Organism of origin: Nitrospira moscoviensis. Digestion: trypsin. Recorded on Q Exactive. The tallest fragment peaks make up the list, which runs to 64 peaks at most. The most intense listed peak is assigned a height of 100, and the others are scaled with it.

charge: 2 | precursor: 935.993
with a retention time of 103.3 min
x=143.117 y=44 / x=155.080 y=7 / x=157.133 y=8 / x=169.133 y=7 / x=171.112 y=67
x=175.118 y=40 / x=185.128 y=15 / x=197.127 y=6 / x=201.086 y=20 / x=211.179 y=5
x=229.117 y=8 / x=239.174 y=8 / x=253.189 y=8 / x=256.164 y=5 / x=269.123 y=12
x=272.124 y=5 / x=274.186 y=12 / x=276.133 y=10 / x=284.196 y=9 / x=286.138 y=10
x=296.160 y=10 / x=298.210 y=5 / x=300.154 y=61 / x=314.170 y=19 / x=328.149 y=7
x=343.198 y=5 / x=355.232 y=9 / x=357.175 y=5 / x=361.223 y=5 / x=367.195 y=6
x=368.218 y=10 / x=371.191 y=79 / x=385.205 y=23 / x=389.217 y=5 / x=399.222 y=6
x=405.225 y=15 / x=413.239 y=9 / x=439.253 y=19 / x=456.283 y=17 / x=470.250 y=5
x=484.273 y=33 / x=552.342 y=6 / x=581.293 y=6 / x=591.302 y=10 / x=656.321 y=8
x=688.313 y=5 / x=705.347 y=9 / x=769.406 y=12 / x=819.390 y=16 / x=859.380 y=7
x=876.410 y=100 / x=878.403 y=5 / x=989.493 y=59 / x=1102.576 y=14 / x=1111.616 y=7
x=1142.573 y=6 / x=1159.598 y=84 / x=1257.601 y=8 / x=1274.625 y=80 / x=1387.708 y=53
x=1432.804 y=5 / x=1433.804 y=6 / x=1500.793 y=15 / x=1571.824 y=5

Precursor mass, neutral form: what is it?
The value is 1869.971 Da, the product of (m/z − 1.00728) and 2.

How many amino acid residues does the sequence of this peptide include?
17 amino acid residues.

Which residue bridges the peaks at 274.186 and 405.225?
Subtraction gives 131.039, which matches the residue mass of methionine (M) (131.040).

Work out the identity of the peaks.
143.117 a2
157.133 AL-CO internal
171.112 b2
175.118 y1
185.128 AL internal
201.086 EA internal
229.117 VE internal
274.186 y2
284.196 GLL internal
286.138 IDG internal
296.160 EAL-H2O internal
298.210 ALI internal
300.154 b3
314.170 EAL internal
343.198 a4
371.191 b4
399.222 LIDG internal
405.225 y3
413.239 VEAL internal
484.273 b5
591.302 y4
688.313 y5-NH3
705.347 y5
769.406 b8
819.390 y6
859.380 y7-NH3
876.410 y7
989.493 y8
1102.576 y9
1142.573 y10-NH3
1159.598 y10
1257.601 y11-NH3
1274.625 y11
1387.708 y12
1500.793 y13
1571.824 y14

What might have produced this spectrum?
AVEALIDGLLGNNWMVR 0.99

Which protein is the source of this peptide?
HEAT repeat domain-containing protein (NITMOv2_4496, A0A0K2GIV2), residues 160 to 176.

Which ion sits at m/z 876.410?
m/z: 876.410 | Ion: y7 | Description: the last 7 residues (GNNWMVR), charge 1+

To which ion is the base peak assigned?
mz=876.410; ion=y7; description=the last 7 residues (GNNWMVR), charge 1+

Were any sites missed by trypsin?
None were missed.